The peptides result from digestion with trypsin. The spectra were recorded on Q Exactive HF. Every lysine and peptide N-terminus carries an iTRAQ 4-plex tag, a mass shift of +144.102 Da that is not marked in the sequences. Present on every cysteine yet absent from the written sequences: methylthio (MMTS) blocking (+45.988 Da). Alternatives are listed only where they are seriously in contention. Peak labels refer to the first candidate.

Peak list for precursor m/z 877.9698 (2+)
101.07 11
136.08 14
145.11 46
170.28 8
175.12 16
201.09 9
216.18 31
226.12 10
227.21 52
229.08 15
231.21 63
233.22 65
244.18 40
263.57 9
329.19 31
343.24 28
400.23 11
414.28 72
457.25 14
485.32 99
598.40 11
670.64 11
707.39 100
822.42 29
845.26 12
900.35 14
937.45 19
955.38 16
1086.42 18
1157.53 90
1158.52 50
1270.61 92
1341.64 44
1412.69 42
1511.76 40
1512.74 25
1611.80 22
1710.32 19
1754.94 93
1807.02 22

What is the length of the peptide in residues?
16 residues long.

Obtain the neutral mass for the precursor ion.
Evaluating 2 × (m/z − 1.00728) gives 1753.925 Da.

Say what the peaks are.
y7 (707.39), b4 (485.32), precursor (1754.94), y12 (1270.61), y11 (1157.53), b3 (414.28), tag ion (145.11), y13 (1341.64), y14 (1412.69), y15 (1511.76), b1 (244.18), a1 (216.18), y3 (329.19), y8 (822.42), b2 (343.24), y9 (937.45), y1 (175.12), immonium Y (136.08), y4 (400.23), b5 (598.40), internal-APG (226.12)

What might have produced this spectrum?
VVAALGYDN(deam)GLHAPGR
Confidence: secure

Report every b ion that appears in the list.
b1, b2, b3, b4 and b5.

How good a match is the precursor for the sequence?
Since the calculated m/z is 877.9689, the error works out to +1.0 ppm.